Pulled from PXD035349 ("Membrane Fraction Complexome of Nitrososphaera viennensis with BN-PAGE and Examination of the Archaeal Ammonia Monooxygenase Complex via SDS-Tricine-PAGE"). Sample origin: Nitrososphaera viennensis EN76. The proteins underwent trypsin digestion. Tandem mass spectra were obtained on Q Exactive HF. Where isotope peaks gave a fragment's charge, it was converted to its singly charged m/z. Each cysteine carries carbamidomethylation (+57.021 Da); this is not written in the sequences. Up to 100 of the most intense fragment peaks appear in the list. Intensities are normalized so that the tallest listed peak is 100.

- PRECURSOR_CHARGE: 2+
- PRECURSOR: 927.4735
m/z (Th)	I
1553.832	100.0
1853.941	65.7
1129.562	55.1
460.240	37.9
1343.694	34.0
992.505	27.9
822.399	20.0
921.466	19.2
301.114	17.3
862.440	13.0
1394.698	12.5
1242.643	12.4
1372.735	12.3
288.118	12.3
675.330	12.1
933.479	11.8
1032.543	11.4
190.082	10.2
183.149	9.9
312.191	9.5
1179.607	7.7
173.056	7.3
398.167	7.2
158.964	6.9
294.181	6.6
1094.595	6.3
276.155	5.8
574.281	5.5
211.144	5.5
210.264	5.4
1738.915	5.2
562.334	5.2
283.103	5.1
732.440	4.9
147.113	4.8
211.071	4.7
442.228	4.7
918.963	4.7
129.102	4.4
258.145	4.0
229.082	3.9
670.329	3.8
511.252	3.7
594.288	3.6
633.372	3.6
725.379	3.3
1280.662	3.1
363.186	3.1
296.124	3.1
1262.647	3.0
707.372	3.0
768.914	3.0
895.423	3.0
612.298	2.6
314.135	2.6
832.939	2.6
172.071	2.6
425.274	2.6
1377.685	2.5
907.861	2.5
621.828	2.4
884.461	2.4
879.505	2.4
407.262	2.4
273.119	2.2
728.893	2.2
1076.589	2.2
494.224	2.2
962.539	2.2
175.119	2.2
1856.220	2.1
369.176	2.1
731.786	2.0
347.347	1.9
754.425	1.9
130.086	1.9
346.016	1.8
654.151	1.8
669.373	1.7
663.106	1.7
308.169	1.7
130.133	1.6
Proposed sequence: N(+0.98)GQPITLHAVFTNPSEK
P(correct): 98%
Lower-ranked matches: -
Formula: C82H128N22O27 | Bonds covered: 16 of 16 | Protein's organism: Nitrososphaera viennensis | Precursor neutral mass: 1852.932 Da | Stretches of unproven order: none
Peak identities: 1553.832 y14 | 1853.941 precursor | 1129.562 y10 | 460.240 y4 | 1343.694 y12 | 992.505 y9 | 822.399 y7 | 921.466 y8 | 301.114 b3 | 862.440 b8 | 1394.698 b13 | 1242.643 y11 | 675.330 y6 | 933.479 b9 | 1032.543 b10 | 183.149 internal-PI-CO | 312.191 internal-PIT | 1179.607 b11 | 173.056 b2 | 398.167 b4 | 294.181 internal-PIT-H2O | 276.155 y2 | 574.281 y5 | 211.144 internal-PI | 1738.915 y16 | 562.334 internal-PITLH | 283.103 b3-H2O | 147.113 y1 | 442.228 y4-H2O | 918.963 precursor-NH3 2+ | 129.102 y1-H2O | 258.145 y2-H2O | 511.252 b5 | 594.288 b6-H2O | 633.372 internal-PITLHA | 725.379 b7 | 1280.662 b12 | 363.186 y3 | 296.124 internal-PSE-H2O | 1262.647 b12-H2O | 707.372 b7-H2O | 612.298 b6 | 314.135 internal-PSE | 832.939 y15-NH3 2+ | 425.274 internal-PITL | 1377.685 b13-NH3 | 621.828 y11 2+ | 273.119 a3 | 728.893 y13 2+ | 494.224 b5-NH3 | 130.086 y1-NH3 | 308.169 internal-HAV